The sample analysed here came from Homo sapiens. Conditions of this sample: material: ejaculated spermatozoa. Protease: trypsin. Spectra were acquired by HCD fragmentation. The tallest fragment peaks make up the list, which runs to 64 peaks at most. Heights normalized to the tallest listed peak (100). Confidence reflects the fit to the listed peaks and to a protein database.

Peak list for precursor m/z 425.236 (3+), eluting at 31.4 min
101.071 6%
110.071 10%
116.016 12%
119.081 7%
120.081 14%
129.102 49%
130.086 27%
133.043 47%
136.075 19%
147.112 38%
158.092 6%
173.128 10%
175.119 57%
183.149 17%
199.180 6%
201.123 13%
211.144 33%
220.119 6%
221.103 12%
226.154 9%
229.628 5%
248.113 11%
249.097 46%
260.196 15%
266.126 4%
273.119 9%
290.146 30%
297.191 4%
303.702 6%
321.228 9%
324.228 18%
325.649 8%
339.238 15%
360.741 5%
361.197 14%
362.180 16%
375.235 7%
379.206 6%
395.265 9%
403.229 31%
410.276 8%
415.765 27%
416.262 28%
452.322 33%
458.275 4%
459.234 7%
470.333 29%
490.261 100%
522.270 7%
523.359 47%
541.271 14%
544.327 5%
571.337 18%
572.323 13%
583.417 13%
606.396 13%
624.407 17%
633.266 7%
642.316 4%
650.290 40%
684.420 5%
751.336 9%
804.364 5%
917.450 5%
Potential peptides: {"KPLIATC[Carbamidomethyl]SLDR": "very strong, 99%"}
Molecular formula: C54H96N16O17S; Calculated monoisotopic mass: 1272.6860 Da; Bond coverage: 9 of 10; Protein match: Cilia- and flagella-associated protein 57 (CFAP57, Q96MR6); Residues whose order the peaks leave open: K1-P2
Matched peaks:
133.04 → C(cam) immonium
158.09 → y1-NH3
173.13 → int. SL-CO
175.12 → y1
183.15 → int. PL-CO
201.12 → int. SL
211.14 → int. PL
226.15 → b2
273.12 → y2-NH3
290.15 → y2
303.70 → b6-H2O++
321.23 → b3-H2O
324.23 → int. PLI
325.65 → y5++
339.24 → b3
395.27 → int. PLIA
403.23 → y3
452.32 → b4
490.26 → y4
523.36 → b5
606.40 → b6-H2O
624.41 → b6
633.27 → y5-NH3
650.29 → y5
751.34 → y6
804.36 → y7-H2O
917.45 → y8-H2O